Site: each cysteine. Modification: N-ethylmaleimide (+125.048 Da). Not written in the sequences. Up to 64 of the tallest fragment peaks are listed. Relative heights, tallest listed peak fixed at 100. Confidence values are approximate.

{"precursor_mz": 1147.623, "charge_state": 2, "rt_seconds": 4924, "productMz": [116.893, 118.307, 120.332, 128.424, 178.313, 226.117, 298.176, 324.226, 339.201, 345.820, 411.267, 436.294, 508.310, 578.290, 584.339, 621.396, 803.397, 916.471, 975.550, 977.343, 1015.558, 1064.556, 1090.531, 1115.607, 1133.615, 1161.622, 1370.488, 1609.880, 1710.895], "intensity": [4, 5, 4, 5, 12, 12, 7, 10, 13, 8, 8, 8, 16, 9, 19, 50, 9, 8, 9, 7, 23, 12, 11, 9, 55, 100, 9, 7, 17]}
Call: PISPLLPEQSAPPPGQTPQLVGA - fairly confident, 90%
Modified residues: none; Monoisotopic mass: 2293.2318 Da; Matched intensity: 70%; Backbone bonds with an ion: 6 of 22; From protein: Mitochondrial import inner membrane translocase subunit (AAT19DRAFT_13248, A0A061AW40); Protein's organism: Rhodotorula toruloides; Stretches of unproven order: P1-S3, P4-L5, P7-Q9, S10-A11, P12-T17, P18-A23
Assignments:
* 1161.622 = y12
* 1133.615 = b11
* 621.396 = b6
* 584.339 = y6
* 1710.895 = b17
* 508.310 = b5
* 339.201 = int(PQL)
* 226.117 = int(PQ)
* 324.226 = int(PLL)
* 1115.607 = b11-H2O
* 975.550 = b9
* 578.290 = int(PPPGQT)
* 298.176 = b3

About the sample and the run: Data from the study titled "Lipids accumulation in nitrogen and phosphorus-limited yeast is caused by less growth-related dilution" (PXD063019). Species in the dataset: Yarrowia lipolytica and Rhodotorula toruloides. Sample conditions: strain: IFO0880; material: cells; method: label-free data-dependent acquisition, Orbitrap Fusion Lumos. The digesting enzyme was trypsin. How were the ions fragmented? By HCD.